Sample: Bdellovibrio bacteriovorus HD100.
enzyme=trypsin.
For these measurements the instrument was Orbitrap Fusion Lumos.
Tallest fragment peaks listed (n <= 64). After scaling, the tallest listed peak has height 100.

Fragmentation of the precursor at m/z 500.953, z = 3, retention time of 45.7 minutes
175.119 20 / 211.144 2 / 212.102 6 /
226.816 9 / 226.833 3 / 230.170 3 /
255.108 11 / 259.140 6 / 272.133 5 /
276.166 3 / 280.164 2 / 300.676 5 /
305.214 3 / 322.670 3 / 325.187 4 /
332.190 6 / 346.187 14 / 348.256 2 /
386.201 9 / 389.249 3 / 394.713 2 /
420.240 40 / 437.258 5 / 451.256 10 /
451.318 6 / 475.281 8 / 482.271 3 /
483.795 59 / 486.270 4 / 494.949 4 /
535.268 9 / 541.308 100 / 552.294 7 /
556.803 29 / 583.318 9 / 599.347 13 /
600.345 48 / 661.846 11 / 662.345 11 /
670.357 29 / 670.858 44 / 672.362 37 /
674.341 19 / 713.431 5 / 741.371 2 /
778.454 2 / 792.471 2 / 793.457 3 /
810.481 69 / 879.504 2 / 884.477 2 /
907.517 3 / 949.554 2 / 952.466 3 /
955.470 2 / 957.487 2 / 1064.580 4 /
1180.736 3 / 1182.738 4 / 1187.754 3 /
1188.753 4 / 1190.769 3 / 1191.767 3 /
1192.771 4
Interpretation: (tmtpro)-DDRPLPNITR (firm)
PTMs: a TMTpro tag on the N-terminus; Monoisotopic mass: 1499.8381 Da; Share of listed intensity explained: 68%; Backbone bonds with an ion: 8 of 9; Source protein: Uncharacterized protein (Bd1978, Q6MLM9); Residues: 78-87; Taxon: Bdellovibrio bacteriovorus; Stretches of unproven order: P6-N7
Peak identities:
ion	m/z
y1	175.119
internal PL	211.144
internal PN	212.102
y2-NH3	259.140
internal DR	272.133
y2	276.166
y5 2+	300.676
intact tag	305.214
internal LPN	325.187
b3 2+	346.187
b4-NH3 2+	386.201
y3	389.249
b4 2+	394.713
b1	420.240
b5 2+	451.256
y8-NH3 2+	475.281
internal DRPL	482.271
y8 2+	483.795
y4-NH3	486.270
precursor-H2O 3+	494.949
b2	535.268
y9 2+	541.308
b7 2+	556.803
y5-NH3	583.318
y5	600.345
b3-NH3	674.341
y6	713.431
y7-H2O	792.471
y7-NH3	793.457
y7	810.481
b5-NH3	884.477
y8-NH3	949.554
y9-NH3	1064.580